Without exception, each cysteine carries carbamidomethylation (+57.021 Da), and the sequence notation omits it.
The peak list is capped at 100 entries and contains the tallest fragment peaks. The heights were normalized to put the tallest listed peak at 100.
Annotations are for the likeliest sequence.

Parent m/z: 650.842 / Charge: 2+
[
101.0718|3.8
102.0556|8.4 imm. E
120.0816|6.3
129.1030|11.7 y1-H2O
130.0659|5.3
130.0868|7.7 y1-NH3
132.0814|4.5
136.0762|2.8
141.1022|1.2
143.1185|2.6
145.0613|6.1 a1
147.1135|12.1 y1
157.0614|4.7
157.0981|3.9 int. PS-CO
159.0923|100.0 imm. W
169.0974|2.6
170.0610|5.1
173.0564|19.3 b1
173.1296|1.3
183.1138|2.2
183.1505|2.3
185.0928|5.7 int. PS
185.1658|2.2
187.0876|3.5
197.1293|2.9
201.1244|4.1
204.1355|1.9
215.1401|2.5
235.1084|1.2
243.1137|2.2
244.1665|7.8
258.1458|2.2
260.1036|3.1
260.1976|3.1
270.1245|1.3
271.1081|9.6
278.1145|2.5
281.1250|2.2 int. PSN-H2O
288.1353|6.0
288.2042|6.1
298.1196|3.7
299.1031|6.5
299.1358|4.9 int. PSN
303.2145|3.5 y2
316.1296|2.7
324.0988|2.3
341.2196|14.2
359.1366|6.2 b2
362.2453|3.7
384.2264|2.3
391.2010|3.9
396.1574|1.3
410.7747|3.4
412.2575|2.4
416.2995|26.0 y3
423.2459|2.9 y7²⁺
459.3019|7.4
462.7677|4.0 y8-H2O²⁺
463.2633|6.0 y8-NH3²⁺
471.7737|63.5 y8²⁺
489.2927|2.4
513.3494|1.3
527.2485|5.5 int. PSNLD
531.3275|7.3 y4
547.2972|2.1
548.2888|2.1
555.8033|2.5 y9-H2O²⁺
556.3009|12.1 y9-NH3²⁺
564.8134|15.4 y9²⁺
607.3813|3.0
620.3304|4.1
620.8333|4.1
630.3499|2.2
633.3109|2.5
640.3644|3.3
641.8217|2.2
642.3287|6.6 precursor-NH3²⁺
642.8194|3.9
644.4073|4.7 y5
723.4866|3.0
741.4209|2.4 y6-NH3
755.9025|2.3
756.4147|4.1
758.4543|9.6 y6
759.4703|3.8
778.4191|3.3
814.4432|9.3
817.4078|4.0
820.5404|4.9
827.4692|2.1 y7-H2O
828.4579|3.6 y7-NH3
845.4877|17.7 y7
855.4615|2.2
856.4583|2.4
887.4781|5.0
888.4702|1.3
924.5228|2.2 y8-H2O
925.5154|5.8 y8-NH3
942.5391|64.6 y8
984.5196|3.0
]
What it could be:
#1 (carb)-EWPSNLDLRK (secure, 99%)
Modified residues: carbamylation on the N-terminus
Molecular formula: C57H89N17O18
Measured neutral mass: 1299.669 Da
Residues whose order the peaks leave open: none

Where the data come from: The origin of the sample is Homo sapiens. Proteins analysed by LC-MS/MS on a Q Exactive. Conditions of this sample: method: Q Exactive, LC-MS/MS. Cleaved with trypsin. The data were collected using HCD fragmentation.